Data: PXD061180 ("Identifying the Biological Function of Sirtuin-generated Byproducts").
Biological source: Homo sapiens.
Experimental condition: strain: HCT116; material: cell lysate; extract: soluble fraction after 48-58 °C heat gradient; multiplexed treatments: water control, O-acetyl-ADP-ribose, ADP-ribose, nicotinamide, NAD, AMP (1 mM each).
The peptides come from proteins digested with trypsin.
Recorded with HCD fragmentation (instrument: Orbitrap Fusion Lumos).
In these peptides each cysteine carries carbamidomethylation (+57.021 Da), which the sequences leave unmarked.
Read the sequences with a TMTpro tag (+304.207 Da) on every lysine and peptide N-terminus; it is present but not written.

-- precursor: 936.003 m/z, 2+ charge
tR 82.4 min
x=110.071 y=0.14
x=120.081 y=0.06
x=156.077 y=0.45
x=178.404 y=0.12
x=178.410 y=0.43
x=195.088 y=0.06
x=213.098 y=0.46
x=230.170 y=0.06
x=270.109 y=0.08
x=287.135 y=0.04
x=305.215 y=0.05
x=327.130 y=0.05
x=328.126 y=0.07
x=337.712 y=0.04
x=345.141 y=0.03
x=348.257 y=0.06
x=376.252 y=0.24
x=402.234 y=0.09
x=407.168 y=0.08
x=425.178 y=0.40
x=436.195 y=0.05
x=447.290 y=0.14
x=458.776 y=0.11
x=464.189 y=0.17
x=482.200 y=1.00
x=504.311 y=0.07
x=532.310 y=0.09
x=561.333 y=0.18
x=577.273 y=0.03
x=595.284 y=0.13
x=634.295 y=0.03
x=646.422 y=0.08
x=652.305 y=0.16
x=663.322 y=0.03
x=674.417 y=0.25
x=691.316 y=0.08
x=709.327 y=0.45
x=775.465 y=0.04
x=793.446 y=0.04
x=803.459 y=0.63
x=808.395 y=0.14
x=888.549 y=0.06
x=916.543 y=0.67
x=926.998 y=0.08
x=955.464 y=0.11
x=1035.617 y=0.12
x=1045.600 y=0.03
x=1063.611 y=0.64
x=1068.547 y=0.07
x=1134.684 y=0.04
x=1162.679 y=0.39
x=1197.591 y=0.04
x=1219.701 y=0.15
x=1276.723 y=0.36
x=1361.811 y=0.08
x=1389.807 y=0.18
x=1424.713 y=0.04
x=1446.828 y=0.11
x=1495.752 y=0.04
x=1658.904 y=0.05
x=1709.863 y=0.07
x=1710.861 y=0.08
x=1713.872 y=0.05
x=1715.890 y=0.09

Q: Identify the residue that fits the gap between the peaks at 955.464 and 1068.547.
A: The spacing of 113.083 matches leucine or isoleucine (L/I), whose residue mass is 113.084.

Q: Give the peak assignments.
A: 156.077 -> y1, 213.098 -> y2, 328.126 -> y3, 425.178 -> y4, 482.200 -> y5, 595.284 -> y6, 652.305 -> y7, 709.327 -> y8, 808.395 -> y9, 955.464 -> y10, 1068.547 -> y11, 1197.591 -> y12, 1424.713 -> y15, 1495.752 -> y16, 376.252 -> b1, 447.290 -> b2, 504.311 -> b3, 561.333 -> b4, 674.417 -> b5, 803.459 -> b6, 916.543 -> b7, 1063.611 -> b8, 1162.679 -> b9, 1219.701 -> b10, 1276.723 -> b11, 1389.807 -> b12, 1446.828 -> b13, 1658.904 -> b15, 195.088 -> y2-H2O, 407.168 -> y4-H2O, 464.189 -> y5-H2O, 577.273 -> y6-H2O, 634.295 -> y7-H2O, 691.316 -> y8-H2O, 1045.600 -> b8-H2O, 348.257 -> a1, 646.422 -> a5, 775.465 -> a6, 888.549 -> a7, 1035.617 -> a8, 1134.684 -> a9, 1361.811 -> a12, 926.998 -> precursor-H2O 2+, 270.109 -> internal-GPD, 327.130 -> internal-GPDG, 110.071 -> imm. H, 120.081 -> imm. F, 305.215 -> cleaved tag

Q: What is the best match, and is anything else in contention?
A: AAGGIELFVGGIGPDGH
Posterior probability: 99%
Other candidates: n/a

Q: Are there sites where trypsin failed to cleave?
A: Zero missed sites.

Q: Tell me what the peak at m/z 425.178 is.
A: m/z 425.178: y4, the last 4 residues (PDGH), charge 1+.

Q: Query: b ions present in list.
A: b1, b2, b3, b4, b5, b6, b7, b8, b9, b10, b11, b12, b13 and b15.